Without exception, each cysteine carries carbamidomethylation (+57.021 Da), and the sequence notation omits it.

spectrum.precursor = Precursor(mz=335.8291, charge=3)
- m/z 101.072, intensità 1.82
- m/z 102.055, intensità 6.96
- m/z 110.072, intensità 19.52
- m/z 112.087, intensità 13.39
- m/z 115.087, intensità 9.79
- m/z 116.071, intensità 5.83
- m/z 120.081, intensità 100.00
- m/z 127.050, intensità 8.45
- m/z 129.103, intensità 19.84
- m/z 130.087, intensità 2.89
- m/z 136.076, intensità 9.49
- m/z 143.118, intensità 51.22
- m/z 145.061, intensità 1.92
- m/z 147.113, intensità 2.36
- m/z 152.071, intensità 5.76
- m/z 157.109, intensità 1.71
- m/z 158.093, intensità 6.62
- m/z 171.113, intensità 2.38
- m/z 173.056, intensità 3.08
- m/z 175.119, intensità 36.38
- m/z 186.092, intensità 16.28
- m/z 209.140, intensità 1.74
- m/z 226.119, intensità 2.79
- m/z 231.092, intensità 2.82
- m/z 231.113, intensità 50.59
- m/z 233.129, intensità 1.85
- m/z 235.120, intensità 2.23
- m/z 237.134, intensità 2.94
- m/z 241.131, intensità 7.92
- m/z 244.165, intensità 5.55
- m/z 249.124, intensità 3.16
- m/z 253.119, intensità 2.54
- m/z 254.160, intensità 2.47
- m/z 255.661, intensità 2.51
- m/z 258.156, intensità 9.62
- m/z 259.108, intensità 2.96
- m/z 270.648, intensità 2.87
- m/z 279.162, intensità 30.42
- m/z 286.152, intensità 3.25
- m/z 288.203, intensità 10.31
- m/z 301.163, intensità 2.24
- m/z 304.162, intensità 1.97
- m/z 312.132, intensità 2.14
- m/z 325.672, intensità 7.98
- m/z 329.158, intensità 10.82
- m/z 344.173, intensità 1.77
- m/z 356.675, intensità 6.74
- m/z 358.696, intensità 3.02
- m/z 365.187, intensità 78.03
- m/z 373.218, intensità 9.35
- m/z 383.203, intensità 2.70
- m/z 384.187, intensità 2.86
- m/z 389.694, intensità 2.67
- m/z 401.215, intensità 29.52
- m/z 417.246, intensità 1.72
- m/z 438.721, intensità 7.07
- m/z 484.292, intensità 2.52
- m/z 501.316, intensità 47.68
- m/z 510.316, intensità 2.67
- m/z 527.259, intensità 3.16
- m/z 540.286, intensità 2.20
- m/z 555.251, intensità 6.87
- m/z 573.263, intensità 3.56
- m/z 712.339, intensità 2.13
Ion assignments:
m/z 175.119: y1 +R
m/z 304.162: y2 +E
m/z 401.215: y3 +P
m/z 279.162: y4++ +R
m/z 365.187: y6++ +GD
m/z 438.721: y7++ +F
m/z 157.109: y1-H2O
m/z 158.093: y1-NH3
m/z 286.152: y2-H2O
m/z 383.203: y3-H2O
m/z 384.187: y3-NH3
m/z 540.286: y4-NH3
m/z 270.648: y4-NH3++
m/z 712.339: y6-NH3
m/z 356.675: y6-NH3++
m/z 259.108: b2-H2O
m/z 102.055: a1
m/z 249.124: a2
m/z 145.061: internal GD-CO
m/z 173.056: internal GD
m/z 254.160: internal RP
m/z 329.158: internal GDR
m/z 112.087: imm. R-NH3
m/z 120.081: imm. F
Ranking:
1. EFGDRPER | almost certain, 99%
PTMs: none; Monoisotopic mass: 1004.4676 Da; Mass error: -2.1 ppm; Matched intensity: 50%; Backbone bonds with an ion: 6 of 7; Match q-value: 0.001; Order not shown by the fragments: G3-D4

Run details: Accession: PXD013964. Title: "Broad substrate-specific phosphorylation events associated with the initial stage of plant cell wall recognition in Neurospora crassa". The specimen is from Neurospora crassa. Sample details: strain: FGSC 2489; genotype: wild type; medium: Vogel's salts, pre-grown on 2% sucrose; treatment: cellobiose; dose: 0.5%; time: 2 minute. The digest was prepared with trypsin. These spectra were measured on Q Exactive.